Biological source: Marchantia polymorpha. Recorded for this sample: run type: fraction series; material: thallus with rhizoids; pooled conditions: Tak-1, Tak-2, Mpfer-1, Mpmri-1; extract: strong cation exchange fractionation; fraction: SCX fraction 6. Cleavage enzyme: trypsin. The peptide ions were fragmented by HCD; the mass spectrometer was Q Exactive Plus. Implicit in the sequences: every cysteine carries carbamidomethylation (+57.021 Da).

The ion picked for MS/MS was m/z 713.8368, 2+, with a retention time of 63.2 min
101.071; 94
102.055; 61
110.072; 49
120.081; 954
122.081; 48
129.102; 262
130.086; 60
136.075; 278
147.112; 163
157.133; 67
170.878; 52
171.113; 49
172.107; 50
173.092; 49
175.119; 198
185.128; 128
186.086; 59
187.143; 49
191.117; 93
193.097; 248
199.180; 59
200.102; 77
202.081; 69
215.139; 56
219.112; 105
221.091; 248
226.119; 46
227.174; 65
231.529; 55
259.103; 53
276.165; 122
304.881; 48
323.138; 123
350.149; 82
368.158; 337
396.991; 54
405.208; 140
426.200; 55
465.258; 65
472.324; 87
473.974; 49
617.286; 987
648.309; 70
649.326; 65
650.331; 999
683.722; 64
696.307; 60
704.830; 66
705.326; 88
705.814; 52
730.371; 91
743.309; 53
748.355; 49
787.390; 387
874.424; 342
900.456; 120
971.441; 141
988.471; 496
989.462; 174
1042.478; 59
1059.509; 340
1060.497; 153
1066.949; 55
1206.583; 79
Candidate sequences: {"GYFANSGLPDETR": "almost certain"}
Modified residues: none | Monoisotopic mass: 1425.6525 Da | Mass error: +4.6 ppm | Backbone bonds with an ion: 10 of 12 | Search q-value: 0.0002
Labelled peaks:
- imm. E, 102.06
- imm. F, 120.08
- imm. Y, 136.08
- internal-GL, 171.11
- y1, 175.12
- internal-AN, 186.09
- internal-FA-CO, 191.12
- a2, 193.10
- internal-NS, 202.08
- internal-FA, 219.11
- b2, 221.09
- internal-NSG, 259.10
- y2, 276.17
- b3-H2O, 350.15
- b3, 368.16
- y3, 405.21
- y5, 617.29
- precursor-H2O^2+, 704.83
- precursor-NH3^2+, 705.33
- y6, 730.37
- y7, 787.39
- y8, 874.42
- y9-NH3, 971.44
- y9, 988.47
- y10-NH3, 1042.48
- y10, 1059.51
- y11, 1206.58